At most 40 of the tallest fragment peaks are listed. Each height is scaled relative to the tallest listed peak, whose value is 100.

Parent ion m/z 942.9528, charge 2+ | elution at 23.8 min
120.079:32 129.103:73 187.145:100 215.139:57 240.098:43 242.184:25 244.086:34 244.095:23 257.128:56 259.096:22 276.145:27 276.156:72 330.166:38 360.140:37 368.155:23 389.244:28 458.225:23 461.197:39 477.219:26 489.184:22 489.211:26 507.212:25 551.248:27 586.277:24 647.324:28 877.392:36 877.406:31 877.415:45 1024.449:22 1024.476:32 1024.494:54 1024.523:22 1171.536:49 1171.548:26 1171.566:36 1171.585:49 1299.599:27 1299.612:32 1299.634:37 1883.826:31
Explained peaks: F immonium at 120.079, a2 at 187.145, b2 at 215.139, y2 at 276.156, b3 at 330.166, internal-TEE at 360.140, y3 at 389.244, b4 at 458.225, internal-TEEE at 489.184, internal-FTEE at 507.212, b5 at 586.277, y5 at 647.324, y7 at 877.415, y8 at 1024.476, y9 at 1171.548, y10 at 1299.612
Putative peptide: TLDQQQFFTEEELKE (confidence 99%)
Formula: C83H125N19O31
Theoretical neutral mass: 1883.8789 Da
Intensity explained: 43%
Protein's organism: Homo sapiens
Precursor neutral mass: 1883.891 Da
Order not fixed by the main ion series: T1-L2, T9-E10, K14-E15

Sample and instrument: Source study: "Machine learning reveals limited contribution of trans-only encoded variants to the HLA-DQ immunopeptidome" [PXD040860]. The sample was sourced from Homo sapiens. Recorded for this sample: run type: fraction series; strain: IHW09084; material: HLA-homozygous B lymphoblastoid cells; medium: RPMI with 15% fetal bovine serum and sodium pyruvate; extract: HLA-DQ-bound peptides (SPVL3 antibody affinity eluate); fraction: RP-HPLC fraction 22. No protease digestion was performed before the peptides were measured. Acquisition was done on TripleTOF 5600.